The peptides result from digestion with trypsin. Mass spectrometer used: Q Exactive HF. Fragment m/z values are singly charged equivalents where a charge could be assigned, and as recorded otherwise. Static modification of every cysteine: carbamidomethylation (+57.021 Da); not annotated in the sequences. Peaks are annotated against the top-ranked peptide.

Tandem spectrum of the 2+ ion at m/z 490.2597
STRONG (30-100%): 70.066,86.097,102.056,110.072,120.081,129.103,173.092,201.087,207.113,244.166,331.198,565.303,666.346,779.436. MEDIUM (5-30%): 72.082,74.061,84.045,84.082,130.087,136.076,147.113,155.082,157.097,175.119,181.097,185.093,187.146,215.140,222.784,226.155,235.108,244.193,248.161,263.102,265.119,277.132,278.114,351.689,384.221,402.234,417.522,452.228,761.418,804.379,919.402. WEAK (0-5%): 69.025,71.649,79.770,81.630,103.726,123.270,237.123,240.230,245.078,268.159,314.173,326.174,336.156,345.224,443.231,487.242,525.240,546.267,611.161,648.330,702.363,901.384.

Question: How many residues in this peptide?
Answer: Residue count: 9.

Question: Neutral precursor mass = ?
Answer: 978.505 Da. Working: subtract the proton mass 1.00728 from the m/z, then multiply by 2.

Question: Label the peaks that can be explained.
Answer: 70.066 is imm P | 74.061 is imm T | 84.045 is imm E-H2O | 84.082 is imm K-NH3 | 86.097 is imm L/I | 102.056 is imm E | 129.103 is y1-H2O | 130.087 is y1-NH3 | 136.076 is imm Y | 147.113 is y1 | 157.097 is internal SP-CO | 173.092 is a2 | 185.093 is internal SP | 187.146 is internal LT-CO | 201.087 is b2 | 207.113 is internal YA-CO | 215.140 is internal LT | 226.155 is y2-H2O | 235.108 is internal YA | 237.123 is internal TY-CO | 244.166 is y2 | 265.119 is internal TY | 314.173 is b3 | 331.198 is y3 | 336.156 is internal TYA | 384.221 is y4-H2O | 402.234 is y4 | 565.303 is y5 | 648.330 is y6-H2O | 666.346 is y6 | 761.418 is y7-H2O | 779.436 is y7

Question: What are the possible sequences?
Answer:
1. AELTYASPK	99%